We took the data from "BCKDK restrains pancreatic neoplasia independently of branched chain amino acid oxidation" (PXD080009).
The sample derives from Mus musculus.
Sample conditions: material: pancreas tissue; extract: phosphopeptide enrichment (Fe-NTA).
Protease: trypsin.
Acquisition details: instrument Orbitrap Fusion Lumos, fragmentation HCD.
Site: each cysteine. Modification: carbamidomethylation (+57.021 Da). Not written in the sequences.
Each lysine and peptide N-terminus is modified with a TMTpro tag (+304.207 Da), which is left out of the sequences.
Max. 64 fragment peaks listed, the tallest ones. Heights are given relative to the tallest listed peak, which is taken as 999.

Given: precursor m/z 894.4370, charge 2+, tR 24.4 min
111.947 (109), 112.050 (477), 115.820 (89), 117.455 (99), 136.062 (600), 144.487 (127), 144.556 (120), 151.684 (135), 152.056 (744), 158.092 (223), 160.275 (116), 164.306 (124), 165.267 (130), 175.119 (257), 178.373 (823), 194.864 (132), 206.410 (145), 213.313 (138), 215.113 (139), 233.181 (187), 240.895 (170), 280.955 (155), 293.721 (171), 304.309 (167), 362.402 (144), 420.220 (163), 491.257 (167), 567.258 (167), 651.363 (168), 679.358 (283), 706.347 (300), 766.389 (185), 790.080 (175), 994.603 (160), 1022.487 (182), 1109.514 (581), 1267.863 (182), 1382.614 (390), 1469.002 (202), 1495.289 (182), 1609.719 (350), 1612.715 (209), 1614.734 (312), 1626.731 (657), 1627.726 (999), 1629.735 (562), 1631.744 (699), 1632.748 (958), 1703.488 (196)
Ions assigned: {"y1 +R": 175.119, "y4 +TSG": 420.220, "y5 +A": 491.257, "y8 +GAS": 706.347, "y11 +SQT": 1022.487, "y12 +S": 1109.514, "y15 +GSE": 1382.614, "b4": 679.358, "b5 +S": 766.389, "y1-NH3": 158.092, "y2-NH3": 215.113, "a4": 651.363}
Best match: TGSESSQTGASATSGR - 90%
Formula: C63[13C]7H119N21[15N]2O31 | Calculated mass: 1786.8618 Da | Cleavages seen: 7 of 15